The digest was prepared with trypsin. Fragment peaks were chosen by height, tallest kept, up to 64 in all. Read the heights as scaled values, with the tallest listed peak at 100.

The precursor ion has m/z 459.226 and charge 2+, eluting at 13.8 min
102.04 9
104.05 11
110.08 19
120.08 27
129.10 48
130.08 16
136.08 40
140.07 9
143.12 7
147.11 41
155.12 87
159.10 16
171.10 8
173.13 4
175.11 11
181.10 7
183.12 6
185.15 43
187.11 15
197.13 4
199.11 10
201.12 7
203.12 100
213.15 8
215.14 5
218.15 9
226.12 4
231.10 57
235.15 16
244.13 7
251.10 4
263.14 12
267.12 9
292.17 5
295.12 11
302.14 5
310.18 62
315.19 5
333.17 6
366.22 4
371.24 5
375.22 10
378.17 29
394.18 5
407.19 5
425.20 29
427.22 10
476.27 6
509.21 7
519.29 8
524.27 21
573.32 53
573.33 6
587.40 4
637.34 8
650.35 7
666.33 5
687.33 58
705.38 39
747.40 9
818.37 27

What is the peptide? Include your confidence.
VMYVDYK
Match probability: 99%
Not ruled out: none close

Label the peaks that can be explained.
y1 +K 147.11, y2 +Y 310.18, y3 +D 425.20, y4 +V 524.27, y5 +Y 687.33, y6 +M 818.37, b3 +VMY 394.18, y2-H2O 292.17, y3-H2O 407.19, internal YVD 378.17, internal MYVD 509.21, imm. M 104.05, imm. Y 136.08